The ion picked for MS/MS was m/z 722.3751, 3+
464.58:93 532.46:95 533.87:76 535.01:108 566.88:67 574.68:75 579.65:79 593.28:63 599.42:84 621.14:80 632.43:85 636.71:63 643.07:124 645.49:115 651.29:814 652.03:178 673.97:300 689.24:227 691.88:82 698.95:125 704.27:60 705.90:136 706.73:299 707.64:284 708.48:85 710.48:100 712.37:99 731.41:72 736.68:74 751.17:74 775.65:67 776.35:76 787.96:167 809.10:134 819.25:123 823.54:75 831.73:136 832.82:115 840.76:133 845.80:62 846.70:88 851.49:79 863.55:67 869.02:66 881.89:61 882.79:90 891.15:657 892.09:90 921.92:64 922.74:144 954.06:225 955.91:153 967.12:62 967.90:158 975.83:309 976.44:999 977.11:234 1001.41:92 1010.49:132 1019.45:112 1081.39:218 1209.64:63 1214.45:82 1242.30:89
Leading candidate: TLGLTEHEAEQHIIEGFLK
Probability correct: 99%
Formula: C97H153N25O31 | Monoisotopic mass: 2164.1164 Da | Mass error: -6.0 ppm | Explained intensity: 38% | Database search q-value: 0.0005 | From protein: SufD family Fe-S cluster assembly protein (CPZ25_015610, A0A4V1GML2) | Taxon: Eubacterium maltosivorans | Stretches of unproven order: T1-L2, G3-L4, E6-E8, A9-E10, G16-K19
Labelled peaks: 533.87 y9-H2O++ | 593.28 y5 | 643.07 y11++ | 651.29 y17+++ | 673.97 b12++ | 819.25 y7 | 840.76 y14++ | 851.49 b15++ | 881.89 y15-H2O++ | 891.15 y15++ | 976.44 y17++ | 1081.39 b10 | 1209.64 b11

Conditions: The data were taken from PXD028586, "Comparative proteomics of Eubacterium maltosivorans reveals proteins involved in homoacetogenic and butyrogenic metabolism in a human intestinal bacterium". Sample organism: Eubacterium maltosivorans. The sample: material: cells; time: late exponential phase. Peptides were produced with trypsin as the protease. Spectra were acquired by CID fragmentation; the instrument was LTQ Orbitrap. Fragment masses are of low resolution, good to about 0.5 m/z.